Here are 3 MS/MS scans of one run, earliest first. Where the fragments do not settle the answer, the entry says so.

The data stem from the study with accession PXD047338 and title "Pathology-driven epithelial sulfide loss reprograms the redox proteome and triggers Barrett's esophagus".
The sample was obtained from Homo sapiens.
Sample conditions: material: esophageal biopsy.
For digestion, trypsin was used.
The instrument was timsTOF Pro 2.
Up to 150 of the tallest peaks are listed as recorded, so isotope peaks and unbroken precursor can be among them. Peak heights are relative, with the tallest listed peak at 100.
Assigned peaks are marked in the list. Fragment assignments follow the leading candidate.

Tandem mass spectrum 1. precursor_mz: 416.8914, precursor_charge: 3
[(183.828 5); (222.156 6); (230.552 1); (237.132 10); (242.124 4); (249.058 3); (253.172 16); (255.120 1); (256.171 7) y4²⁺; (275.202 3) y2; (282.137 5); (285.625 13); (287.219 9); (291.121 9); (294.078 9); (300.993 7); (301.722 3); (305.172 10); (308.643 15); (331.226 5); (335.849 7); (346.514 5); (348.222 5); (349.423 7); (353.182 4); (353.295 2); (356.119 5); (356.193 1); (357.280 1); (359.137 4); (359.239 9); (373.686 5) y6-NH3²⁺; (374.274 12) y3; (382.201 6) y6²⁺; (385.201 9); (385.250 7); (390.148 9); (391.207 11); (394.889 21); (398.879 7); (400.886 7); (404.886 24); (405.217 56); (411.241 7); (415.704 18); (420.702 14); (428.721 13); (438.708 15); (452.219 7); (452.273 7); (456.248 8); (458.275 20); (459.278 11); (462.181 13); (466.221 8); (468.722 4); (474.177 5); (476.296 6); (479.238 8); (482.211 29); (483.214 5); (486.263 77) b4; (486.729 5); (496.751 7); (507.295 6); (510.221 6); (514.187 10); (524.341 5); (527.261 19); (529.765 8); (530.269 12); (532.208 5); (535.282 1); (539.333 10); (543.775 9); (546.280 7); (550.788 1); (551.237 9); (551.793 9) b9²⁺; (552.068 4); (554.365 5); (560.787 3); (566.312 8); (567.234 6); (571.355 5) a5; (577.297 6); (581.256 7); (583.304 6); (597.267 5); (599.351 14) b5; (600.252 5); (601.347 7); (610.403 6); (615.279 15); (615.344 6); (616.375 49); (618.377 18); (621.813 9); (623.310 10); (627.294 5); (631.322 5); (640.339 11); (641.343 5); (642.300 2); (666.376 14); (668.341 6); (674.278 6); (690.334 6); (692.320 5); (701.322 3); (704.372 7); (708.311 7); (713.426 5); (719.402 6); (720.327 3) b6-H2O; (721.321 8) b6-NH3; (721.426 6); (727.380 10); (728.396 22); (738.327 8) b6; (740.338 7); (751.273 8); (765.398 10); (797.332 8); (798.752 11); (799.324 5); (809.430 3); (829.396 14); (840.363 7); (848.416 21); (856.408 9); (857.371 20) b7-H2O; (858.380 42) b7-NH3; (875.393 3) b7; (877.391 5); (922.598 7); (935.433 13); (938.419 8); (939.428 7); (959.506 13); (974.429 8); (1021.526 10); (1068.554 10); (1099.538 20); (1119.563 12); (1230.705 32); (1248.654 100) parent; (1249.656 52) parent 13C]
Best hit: LRSEIDHVKK with an aluminium ion in place of three protons (+23.958 Da) (unlocalised) (prob. 90%)

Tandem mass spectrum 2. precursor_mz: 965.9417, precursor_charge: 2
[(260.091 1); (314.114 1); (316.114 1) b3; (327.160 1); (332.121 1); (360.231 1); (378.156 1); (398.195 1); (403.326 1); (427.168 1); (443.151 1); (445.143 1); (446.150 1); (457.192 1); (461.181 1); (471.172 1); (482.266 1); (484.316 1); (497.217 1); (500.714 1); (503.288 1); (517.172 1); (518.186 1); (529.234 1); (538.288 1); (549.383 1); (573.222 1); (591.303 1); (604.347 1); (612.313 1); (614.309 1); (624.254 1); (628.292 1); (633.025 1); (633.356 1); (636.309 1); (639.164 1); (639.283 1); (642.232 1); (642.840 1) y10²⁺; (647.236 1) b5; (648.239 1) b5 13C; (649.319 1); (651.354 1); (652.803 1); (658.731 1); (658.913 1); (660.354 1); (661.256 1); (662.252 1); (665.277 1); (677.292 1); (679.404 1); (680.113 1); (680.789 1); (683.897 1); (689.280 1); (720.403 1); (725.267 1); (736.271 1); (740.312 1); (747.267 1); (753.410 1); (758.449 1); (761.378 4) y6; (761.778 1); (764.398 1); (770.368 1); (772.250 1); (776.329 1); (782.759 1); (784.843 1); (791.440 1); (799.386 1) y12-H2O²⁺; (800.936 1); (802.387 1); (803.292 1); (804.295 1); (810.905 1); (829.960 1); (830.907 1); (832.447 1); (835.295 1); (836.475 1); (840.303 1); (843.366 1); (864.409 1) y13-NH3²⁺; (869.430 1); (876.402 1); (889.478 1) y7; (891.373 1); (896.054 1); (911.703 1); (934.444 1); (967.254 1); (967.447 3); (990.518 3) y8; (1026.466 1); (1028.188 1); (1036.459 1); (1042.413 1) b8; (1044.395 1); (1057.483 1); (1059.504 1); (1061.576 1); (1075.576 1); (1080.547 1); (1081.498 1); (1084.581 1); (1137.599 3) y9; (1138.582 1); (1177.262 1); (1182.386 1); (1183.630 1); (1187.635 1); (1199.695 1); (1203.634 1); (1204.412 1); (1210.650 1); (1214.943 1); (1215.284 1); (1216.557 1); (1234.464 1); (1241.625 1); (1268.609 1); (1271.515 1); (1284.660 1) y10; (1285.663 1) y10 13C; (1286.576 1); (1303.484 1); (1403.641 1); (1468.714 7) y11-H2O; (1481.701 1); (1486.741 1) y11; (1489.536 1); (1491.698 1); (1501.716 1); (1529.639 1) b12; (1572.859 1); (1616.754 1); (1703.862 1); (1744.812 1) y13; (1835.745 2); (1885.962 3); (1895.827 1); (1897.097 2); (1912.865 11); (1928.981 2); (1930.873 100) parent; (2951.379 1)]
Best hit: DAEEW[+15.9949]FFTKTEELNR (prob. 35%)

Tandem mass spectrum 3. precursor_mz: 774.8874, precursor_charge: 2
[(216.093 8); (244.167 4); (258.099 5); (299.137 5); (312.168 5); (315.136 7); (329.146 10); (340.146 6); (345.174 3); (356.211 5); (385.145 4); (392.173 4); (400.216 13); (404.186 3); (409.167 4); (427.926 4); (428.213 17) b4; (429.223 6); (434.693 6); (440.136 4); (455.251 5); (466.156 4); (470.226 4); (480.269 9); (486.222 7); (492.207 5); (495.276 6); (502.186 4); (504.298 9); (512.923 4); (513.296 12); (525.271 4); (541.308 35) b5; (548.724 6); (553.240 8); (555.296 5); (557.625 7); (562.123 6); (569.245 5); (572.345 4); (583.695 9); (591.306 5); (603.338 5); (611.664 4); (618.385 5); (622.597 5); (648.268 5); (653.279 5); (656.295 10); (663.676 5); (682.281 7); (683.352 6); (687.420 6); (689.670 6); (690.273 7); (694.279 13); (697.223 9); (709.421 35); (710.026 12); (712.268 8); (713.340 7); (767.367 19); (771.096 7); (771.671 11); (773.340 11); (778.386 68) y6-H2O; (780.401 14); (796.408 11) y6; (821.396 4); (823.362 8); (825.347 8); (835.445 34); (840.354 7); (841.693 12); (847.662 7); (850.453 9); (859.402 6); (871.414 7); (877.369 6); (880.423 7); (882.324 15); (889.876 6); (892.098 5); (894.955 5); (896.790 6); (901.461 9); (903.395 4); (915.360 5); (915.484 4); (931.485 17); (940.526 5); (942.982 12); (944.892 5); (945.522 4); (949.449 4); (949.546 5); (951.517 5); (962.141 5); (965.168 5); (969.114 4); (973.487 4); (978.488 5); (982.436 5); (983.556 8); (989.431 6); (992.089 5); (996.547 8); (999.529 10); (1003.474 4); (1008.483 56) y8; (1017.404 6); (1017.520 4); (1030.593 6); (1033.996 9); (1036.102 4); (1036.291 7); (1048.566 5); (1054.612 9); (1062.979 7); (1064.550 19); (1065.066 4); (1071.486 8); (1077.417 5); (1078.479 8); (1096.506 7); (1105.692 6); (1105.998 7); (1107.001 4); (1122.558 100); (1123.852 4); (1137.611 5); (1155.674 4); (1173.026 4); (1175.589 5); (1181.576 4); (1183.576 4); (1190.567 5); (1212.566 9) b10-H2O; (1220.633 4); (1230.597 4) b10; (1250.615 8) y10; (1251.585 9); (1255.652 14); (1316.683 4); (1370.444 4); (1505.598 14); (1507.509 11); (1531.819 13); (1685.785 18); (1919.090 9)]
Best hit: LANELPDW[+15.9949]FQTAK (prob. 20%); else LANELP[+15.9949]DWFQTAK (prob. 20%)